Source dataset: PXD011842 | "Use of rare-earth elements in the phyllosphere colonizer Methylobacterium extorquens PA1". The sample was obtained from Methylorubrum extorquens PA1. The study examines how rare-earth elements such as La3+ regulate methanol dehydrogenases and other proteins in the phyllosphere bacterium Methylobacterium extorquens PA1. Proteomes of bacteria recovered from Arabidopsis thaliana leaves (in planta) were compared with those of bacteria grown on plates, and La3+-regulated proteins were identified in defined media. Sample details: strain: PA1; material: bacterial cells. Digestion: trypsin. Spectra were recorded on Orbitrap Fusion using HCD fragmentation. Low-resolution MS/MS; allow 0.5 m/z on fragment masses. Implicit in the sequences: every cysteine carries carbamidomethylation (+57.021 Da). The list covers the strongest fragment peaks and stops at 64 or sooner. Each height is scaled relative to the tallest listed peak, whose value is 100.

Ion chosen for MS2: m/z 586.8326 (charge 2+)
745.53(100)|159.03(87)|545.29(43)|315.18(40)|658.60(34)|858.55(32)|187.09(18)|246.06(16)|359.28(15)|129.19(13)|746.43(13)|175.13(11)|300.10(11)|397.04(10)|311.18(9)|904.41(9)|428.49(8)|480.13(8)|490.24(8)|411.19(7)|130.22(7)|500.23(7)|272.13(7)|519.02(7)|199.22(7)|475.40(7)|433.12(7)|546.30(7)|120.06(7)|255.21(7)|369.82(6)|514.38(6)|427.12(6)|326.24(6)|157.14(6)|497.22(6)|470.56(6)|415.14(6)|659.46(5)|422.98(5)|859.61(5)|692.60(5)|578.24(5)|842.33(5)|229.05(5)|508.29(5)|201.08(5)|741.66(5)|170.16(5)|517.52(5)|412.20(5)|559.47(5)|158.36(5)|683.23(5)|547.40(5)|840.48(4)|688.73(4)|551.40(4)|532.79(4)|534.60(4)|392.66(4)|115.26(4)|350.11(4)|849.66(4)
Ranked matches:
1. GAWLSLWLAR | 0.99
Modified residues: none
Elemental formula: C57H85N15O12
Precursor error: +0.4 ppm
Intensity explained: 61%
Cleavages seen: 8 of 9
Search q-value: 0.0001
Protein's organism: Methylorubrum extorquens
Order not shown by the fragments: G1-A2
Explained peaks:
745.53(100) y6|159.03(87) immonium W|545.29(43) y4|315.18(40) b3|658.60(34) y5|858.55(32) y7|187.09(18) ?|246.06(16) y2|359.28(15) y3|129.19(13) b2|746.43(13) y6 M+1|175.13(11) y1|300.10(11) ?|397.04(10) ?|311.18(9) ?|904.41(9) ?|428.49(8) b4|480.13(8) ?|490.24(8) ?|411.19(7) ?|130.22(7) ?|500.23(7) ?|272.13(7) ?|519.02(7) ?|199.22(7) ?|475.40(7) ?|433.12(7) ?|546.30(7) y4 M+1|120.06(7) ?|255.21(7) ?|369.82(6) ?|514.38(6) ?|427.12(6) ?|326.24(6) ?|157.14(6) y1-H2O|497.22(6) b5-H2O|470.56(6) ?|415.14(6) ?|659.46(5) y5 M+1|422.98(5) ?|859.61(5) y7 M+1|692.60(5) ?|578.24(5) ?|842.33(5) ?|229.05(5) ?|508.29(5) ?|201.08(5) ?|741.66(5) ?|170.16(5) ?|517.52(5) ?|412.20(5) ?|559.47(5) ?|158.36(5) ?|683.23(5) ?|547.40(5) ?|840.48(4) y7-H2O|688.73(4) ?|551.40(4) ?|532.79(4) ?|534.60(4) ?|392.66(4) ?|115.26(4) ?|350.11(4) ?|849.66(4) ?